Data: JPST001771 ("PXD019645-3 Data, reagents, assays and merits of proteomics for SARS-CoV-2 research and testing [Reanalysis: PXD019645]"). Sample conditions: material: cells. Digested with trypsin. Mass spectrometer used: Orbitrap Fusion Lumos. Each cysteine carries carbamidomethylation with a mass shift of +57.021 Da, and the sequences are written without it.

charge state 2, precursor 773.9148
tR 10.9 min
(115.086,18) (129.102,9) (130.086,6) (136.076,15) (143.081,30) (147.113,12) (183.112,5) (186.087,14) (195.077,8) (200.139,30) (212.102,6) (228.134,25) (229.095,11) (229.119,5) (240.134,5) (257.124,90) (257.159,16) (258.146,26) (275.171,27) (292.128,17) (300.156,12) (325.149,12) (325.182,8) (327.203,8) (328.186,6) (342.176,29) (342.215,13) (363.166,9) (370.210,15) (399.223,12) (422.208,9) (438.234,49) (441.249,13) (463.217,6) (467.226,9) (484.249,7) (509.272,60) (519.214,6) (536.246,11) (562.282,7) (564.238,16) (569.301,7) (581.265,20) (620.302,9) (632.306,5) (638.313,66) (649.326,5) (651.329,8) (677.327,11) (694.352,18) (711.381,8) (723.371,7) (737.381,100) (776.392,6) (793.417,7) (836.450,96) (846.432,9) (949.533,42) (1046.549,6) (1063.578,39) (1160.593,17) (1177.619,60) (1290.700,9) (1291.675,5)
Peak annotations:
  737.38 y6
  836.45 y7
  257.12 b3
  638.31 y5
  1177.62 y10
  509.27 y4
  438.23 y3
  949.53 y8
  1063.58 y9
  200.14 int NL-CO
  143.08 b2
  342.18 int NLN
  275.17 y2
  258.15 y2-NH3
  228.13 int NL
  581.27 b6-NH3
  694.35 b7-NH3
  115.09 a2
  1160.59 y10-NH3
  292.13 int YQ
  257.16 y2-H2O
  370.21 b4
  136.08 imm(Y)
  186.09 int AN
  342.22 a4
  300.16 int VEA
  147.11 y1
  399.22 int VVEA
  1290.70 y11
  129.10 y1-H2O
  363.17 int AYQ
  467.23 b5-NH3
  620.30 y5-H2O
  711.38 b7
  327.20 int NLV
  484.25 b5
  793.42 b8-NH3
  130.09 y1-NH3
  463.22 int VEAY
  1046.55 y9-NH3
  328.19 int VVE
  229.12 int VE
Assignment: AANLNNLVVEAYQK (secure)
Error: -0.0 ppm
Bonds covered: 12 of 13
Neutral mass: 1545.815 Da
Order not fixed by the main ion series: none